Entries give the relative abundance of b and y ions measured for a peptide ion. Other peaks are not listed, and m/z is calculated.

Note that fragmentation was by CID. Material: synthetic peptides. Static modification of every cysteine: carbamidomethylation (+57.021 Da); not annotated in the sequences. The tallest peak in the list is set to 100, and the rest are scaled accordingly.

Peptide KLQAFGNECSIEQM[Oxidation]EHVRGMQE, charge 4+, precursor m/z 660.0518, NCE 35
242.186 2 b2
276.119 1 y2
323.190 1 b6 2+
370.245 8 b3
380.211 2 b7 2+
441.282 9 b4
444.732 19 b8 2+
464.181 1 y4
493.230 2 y8 2+
501.562 5 y12 3+
524.748 12 b9 2+
530.573 5 y13 3+
566.747 4 y9 2+
568.264 8 b10 2+
583.917 12 y14 3+
588.350 20 b5
620.282 1 y5
624.806 15 b11 2+
626.931 10 y15 3+
630.777 7 y10 2+
640.286 5 b16 3+
645.372 11 b6
683.952 10 y17 3+
689.327 5 b12 2+
695.298 51 y11 2+
732.975 11 y18 3+
744.349 4 b19 3+
751.840 42 y12 2+
753.356 7 b13 2+
756.654 10 y19 3+
759.415 10 b7
788.029 16 b20 3+
795.356 100 y13 2+
799.340 5 y20 3+
826.874 2 b14 2+
830.716 38 b21 3+
837.035 6 y21 3+
875.371 56 y14 2+
888.457 13 b8
891.395 3 b15 2+
939.893 5 y15 2+
1025.425 4 y17 2+
1048.488 2 b9
1135.520 2 b10

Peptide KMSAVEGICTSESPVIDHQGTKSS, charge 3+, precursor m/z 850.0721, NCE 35
479.246 12 y5
517.280 25 b5
584.801 25 y11 2+
628.318 12 y12 2+
646.323 25 b6
647.294 12 b12 2+
703.344 25 b7
736.355 25 y14 2+
739.337 25 b14 2+
744.363 100 y7
786.879 25 y15 2+
788.871 62 b15 2+
816.428 25 b8
859.390 25 y8
951.947 12 y18 2+
971.456 25 b18 2+
972.474 25 y9
976.459 25 b9
1016.468 38 y19 2+
1035.485 25 b19 2+
1066.002 25 y20 2+
1101.521 12 y21 2+
1114.520 25 b21 2+
1145.037 88 y22 2+
1164.539 12 b11
1168.596 38 y11
1178.567 25 b22 2+
1210.557 88 y23 2+
1255.628 25 y12
1293.581 25 b12
1380.613 25 b13

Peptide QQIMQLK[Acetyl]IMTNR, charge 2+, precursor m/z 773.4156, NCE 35
257.124 3 b2
289.162 10 y2
370.208 6 b3
390.210 42 y3
456.752 12 b7 2+
459.266 2 y7 2+
501.249 4 b4
513.294 2 b8 2+
521.250 100 y4
523.295 4 y8 2+
578.815 1 b9 2+
588.815 17 y9 2+
629.308 8 b5
634.334 73 y5
645.357 12 y10 2+
686.360 2 b11 2+
709.386 11 y11 2+
742.392 15 b6
804.440 65 y6
912.497 16 b7
917.524 46 y7
1025.581 27 b8
1045.582 40 y8
1156.622 17 b9
1176.623 40 y9
1257.669 8 b10
1289.707 23 y10
1371.712 3 b11
1417.765 1 y11

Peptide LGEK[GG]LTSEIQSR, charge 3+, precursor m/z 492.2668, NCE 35
171.113 5 b2
175.119 5 y1
195.608 3 y3 2+
252.150 16 y4 2+
262.151 25 y2
300.155 11 b3
316.672 4 y5 2+
328.192 10 b5 2+
360.188 37 y6 2+
378.716 49 b6 2+
390.210 100 y3
410.712 48 y7 2+
422.232 12 b7 2+
467.254 21 y8 2+
486.753 3 b8 2+
503.294 84 y4
542.293 14 b4
543.295 45 b9 2+
588.323 19 y9 2+
607.325 28 b10 2+
632.336 25 y5
650.841 70 b11 2+
652.844 34 y10 2+
655.377 33 b5
681.355 42 y11 2+
719.368 37 y6
756.425 34 b6
820.416 7 y7
843.457 9 b7
972.500 11 b8
1085.584 2 b9

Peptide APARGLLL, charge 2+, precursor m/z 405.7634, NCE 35
132.102 21 y1
169.097 5 b2
227.132 2 b5 2+
240.134 3 b3
245.186 28 y2
283.674 6 b6 2+
321.719 1 y6 2+
340.216 100 b7 2+
370.245 79 y7 2+
396.235 29 b4
453.257 2 b5
566.341 45 b6
571.393 2 y5
642.430 21 y6
679.425 95 b7
739.482 3 y7

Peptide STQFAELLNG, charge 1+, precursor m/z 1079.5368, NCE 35
535.251 2 b5
616.330 3 y6
664.294 9 b6
763.398 3 y7
777.378 37 b7
890.462 100 b8
891.457 15 y8
992.505 1 y9
1004.505 52 b9

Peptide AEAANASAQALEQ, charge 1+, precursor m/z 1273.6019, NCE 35
588.299 11 y5
615.273 5 b7
659.336 11 y6
686.310 9 b8
814.369 19 b9
885.406 47 b10
998.490 70 b11
1127.533 100 b12
1202.565 1 y12

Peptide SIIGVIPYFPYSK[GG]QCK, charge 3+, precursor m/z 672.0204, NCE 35
201.123 7 b2
314.207 9 b3
339.174 1 y4 2+
371.229 3 b4
382.690 3 y5 2+
470.297 12 b5
512.748 5 y7 2+
583.381 5 b6
586.282 3 y8 2+
677.340 1 y4
716.340 39 y10 2+
764.372 1 y5
772.882 44 y11 2+
822.416 9 y12 2+
843.497 1 b8
850.927 68 y13 2+
907.469 100 y14 2+
927.435 2 y6
934.474 1 b15 2+
1024.488 3 y7

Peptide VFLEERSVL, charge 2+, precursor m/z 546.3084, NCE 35
231.170 2 y2
247.144 15 b2
302.177 1 y5 2+
360.228 5 b3
387.711 3 b6 2+
423.240 9 y7 2+
431.227 12 b7 2+
474.303 4 y4
480.761 64 b8 2+
489.271 100 b4
496.774 26 y8 2+
603.346 10 y5
618.313 2 b5
732.389 21 y6
774.414 4 b6
845.473 36 y7
861.446 9 b7
960.515 16 b8
992.541 1 y8

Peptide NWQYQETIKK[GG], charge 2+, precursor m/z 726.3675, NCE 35
261.156 3 y1
301.130 12 b2
389.251 15 y2
429.188 19 b3
430.745 1 y6 2+
502.335 6 y3
512.277 3 y7 2+
576.306 10 y8 2+
592.251 100 b4
596.293 29 b9 2+
603.382 18 y4
669.346 61 y9 2+
720.310 2 b5
732.425 3 y5
849.353 8 b6
860.484 21 y6
950.400 3 b7
1023.547 37 y7
1063.484 5 b8
1151.605 27 y8

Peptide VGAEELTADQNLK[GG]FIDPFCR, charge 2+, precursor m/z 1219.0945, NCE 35
482.218 1 y3
579.271 100 y4
599.304 3 b6
694.298 24 y5
700.351 2 b7
771.388 3 b8
807.382 9 y6
886.415 6 b9
954.450 47 y7
976.488 2 y15 2+
1014.474 3 b10
1041.010 2 y16 2+
1105.531 1 y17 2+
1128.517 4 b11
1141.050 2 y18 2+
1196.588 21 y8
1241.601 7 b12
1309.672 8 y9
1423.715 11 y10
1483.739 22 b13
1551.774 15 y11
1630.807 7 b14
1666.801 17 y12
1737.838 12 y13
1743.891 22 b15
1838.885 13 y14
1858.918 41 b16
1951.969 2 y15

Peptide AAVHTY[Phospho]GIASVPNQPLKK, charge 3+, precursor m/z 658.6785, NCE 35
242.150 1 b3
364.227 2 y6 2+
379.209 1 b4
412.753 38 y7 2+
447.199 4 b8 2+
462.287 5 y8 2+
482.718 5 b9 2+
485.345 9 y4
505.803 5 y9 2+
526.234 7 b10 2+
541.322 6 y10 2+
575.768 1 b11 2+
597.864 2 y11 2+
613.403 4 y5
624.295 2 b12 2+
626.375 5 y12 2+
723.286 2 b6
727.446 4 y6
745.345 3 b14 2+
747.889 2 y13 2+
780.308 4 b7
793.872 2 b15 2+
798.413 7 y14 2+
824.499 100 y7
850.414 2 b16 2+
866.943 8 y15 2+
893.392 9 b8
914.461 1 b17 2+
916.477 2 y16 2+
923.567 5 y8
964.429 9 b9
1010.599 5 y9
1051.461 8 b10
1150.529 6 b11

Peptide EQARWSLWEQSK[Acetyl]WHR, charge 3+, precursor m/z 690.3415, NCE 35
243.127 1 b4 2+
258.108 5 b2
312.178 33 y2
329.146 2 b3
334.685 4 y4 2+
336.167 1 b5 2+
378.201 11 y5 2+
436.225 2 b7 2+
442.230 13 y6 2+
485.247 9 b4
498.257 100 y3
506.752 21 y7 2+
529.264 16 b8 2+
593.786 15 b9 2+
599.791 31 y8 2+
656.333 11 y9 2+
657.815 7 b10 2+
668.363 45 y4
671.326 7 b5
699.849 4 y10 2+
701.331 4 b11 2+
755.395 93 y5
758.358 14 b6
786.384 7 b12 2+
792.889 9 y11 2+
871.442 93 b7
879.423 11 b13 2+
883.453 82 y6
906.458 31 y13 2+
947.953 64 b14 2+
970.487 3 y14 2+
1012.496 52 y7
1057.521 37 b8
1186.564 31 b9
1198.575 13 y8
1314.623 8 b10
1401.655 6 b11
1571.760 3 b12
1740.872 1 y12
1757.839 2 b13

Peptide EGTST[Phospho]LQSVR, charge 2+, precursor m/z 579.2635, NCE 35
175.119 14 y1
274.187 13 y2
288.119 5 b3
301.685 16 y5 2+
361.219 100 y3
375.151 5 b4
392.192 1 y6 2+
435.708 7 y7 2+
486.232 13 y8 2+
489.278 85 y4
514.742 6 y9 2+
556.165 7 b5
602.362 23 y5
669.249 3 b6
783.376 7 y6
797.308 7 b7
870.408 6 y7
884.340 12 b8
971.456 2 y8
983.408 5 b9
1028.477 2 y9